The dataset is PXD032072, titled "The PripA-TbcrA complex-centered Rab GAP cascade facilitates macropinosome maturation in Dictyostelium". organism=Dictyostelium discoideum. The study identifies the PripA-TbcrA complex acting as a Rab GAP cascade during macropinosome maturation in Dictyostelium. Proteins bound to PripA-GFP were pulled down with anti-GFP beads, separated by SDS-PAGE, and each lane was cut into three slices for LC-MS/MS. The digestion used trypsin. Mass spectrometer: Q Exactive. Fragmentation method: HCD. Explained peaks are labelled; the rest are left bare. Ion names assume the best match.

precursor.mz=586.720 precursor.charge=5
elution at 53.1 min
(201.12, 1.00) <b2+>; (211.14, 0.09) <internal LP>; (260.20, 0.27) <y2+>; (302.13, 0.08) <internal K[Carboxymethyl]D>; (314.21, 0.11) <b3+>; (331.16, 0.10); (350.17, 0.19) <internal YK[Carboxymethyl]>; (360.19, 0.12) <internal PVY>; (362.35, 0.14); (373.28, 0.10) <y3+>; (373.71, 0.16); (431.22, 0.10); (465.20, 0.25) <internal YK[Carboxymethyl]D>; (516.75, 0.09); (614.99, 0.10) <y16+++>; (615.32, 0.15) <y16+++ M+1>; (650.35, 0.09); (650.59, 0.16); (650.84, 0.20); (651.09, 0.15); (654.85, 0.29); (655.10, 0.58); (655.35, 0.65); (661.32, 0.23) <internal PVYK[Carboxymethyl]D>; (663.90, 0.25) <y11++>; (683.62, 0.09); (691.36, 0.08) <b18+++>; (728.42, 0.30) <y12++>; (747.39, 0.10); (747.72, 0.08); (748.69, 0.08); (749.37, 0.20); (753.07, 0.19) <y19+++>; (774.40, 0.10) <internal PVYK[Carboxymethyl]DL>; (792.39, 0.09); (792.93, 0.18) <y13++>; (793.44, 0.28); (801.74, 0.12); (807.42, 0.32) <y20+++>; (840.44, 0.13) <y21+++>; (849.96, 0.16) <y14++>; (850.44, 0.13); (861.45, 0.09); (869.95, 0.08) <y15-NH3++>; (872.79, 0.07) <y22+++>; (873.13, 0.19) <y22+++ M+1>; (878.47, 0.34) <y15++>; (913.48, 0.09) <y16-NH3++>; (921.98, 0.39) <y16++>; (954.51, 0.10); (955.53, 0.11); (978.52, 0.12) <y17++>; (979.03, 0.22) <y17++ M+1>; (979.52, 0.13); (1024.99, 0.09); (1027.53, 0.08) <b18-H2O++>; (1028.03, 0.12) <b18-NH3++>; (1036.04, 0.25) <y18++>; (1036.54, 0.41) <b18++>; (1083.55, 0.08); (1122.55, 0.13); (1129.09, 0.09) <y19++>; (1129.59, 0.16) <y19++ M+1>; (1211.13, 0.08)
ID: SLLPVYK[Carboxymethyl]DLSGNEESKRPENLEILK (prob. 75%)
Observed mass: 2928.564 Da